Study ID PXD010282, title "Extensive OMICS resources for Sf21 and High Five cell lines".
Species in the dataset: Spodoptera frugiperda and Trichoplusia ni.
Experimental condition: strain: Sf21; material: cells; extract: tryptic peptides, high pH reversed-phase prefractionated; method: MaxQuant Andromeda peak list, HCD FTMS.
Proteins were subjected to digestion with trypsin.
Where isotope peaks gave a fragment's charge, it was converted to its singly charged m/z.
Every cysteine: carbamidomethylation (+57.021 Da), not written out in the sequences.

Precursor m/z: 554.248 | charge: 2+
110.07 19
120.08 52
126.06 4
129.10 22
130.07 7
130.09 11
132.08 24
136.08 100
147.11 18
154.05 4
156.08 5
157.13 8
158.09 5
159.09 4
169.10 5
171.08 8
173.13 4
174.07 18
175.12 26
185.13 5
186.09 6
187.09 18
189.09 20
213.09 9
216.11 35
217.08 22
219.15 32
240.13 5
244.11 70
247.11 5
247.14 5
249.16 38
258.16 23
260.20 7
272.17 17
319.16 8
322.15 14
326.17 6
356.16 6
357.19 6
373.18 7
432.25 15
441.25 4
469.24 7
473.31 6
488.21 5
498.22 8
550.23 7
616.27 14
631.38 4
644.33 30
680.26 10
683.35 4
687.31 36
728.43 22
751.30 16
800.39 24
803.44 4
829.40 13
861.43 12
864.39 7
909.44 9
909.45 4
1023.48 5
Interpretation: GWLAQDDM(+15.99)R (confidence 99%)
Mods: oxidation on M8
Elemental formula: C46H70N14O16S
Matched intensity: 31%
Fragment matches: 158.09 y1-17; 159.09 imm(W); 175.12 y1; 216.11 a2; 244.11 b2; 258.16 y2-64; 322.15 y2; 357.19 b3; 373.18 y3-64; 488.21 y4-64; 616.27 y5-64; 680.26 y5; 687.31 y6-64; 751.30 y6; 800.39 y7-64; 864.39 y7